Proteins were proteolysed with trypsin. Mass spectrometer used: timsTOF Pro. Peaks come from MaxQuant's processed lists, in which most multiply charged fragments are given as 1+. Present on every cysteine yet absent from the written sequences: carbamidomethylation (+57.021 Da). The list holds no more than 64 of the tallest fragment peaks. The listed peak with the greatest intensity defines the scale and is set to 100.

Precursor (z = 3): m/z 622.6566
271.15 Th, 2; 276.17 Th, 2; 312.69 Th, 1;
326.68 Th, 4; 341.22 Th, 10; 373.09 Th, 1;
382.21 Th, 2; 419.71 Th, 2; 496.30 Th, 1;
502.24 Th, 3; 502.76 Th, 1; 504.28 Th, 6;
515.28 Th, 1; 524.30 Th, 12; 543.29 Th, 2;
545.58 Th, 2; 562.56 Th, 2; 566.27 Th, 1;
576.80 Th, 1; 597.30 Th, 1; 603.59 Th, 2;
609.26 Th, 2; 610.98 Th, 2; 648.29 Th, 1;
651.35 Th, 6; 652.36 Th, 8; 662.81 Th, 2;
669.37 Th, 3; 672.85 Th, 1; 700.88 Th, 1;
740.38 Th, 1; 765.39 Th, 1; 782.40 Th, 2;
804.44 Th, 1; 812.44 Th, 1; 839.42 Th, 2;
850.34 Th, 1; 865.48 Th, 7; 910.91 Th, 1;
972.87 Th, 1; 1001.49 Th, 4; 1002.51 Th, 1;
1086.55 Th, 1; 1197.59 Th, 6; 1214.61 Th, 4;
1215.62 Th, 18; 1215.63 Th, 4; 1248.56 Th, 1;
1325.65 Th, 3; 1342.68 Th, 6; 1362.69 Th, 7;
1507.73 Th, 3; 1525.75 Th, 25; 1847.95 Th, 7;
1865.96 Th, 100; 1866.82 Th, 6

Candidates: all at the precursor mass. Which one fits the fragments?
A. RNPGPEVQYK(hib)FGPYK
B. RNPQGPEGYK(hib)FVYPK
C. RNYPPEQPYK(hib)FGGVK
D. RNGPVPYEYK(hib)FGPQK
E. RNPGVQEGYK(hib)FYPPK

Answer: E (RNPGVQEGYK(hib)FYPPK). Compare the matched b and y ions: 3 for A, 1 for B, 1 for C, 3 for D and 16 for E.

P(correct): 90%
Peak annotations:
mz,ion
271.15,b2
326.68,b6++
341.22,y3
419.71,b8++
496.30,a5
504.28,y4
524.30,b5
543.29,y8++
651.35,y5
652.36,b6
672.85,b11-H2O++
865.48,y6
1001.49,b9
1197.59,b10-H2O
1214.61,y9
1215.62,b10
1325.65,y10-NH3
1342.68,y10
1362.69,b11
1507.73,b12-H2O
1525.75,b12
1865.96,precursor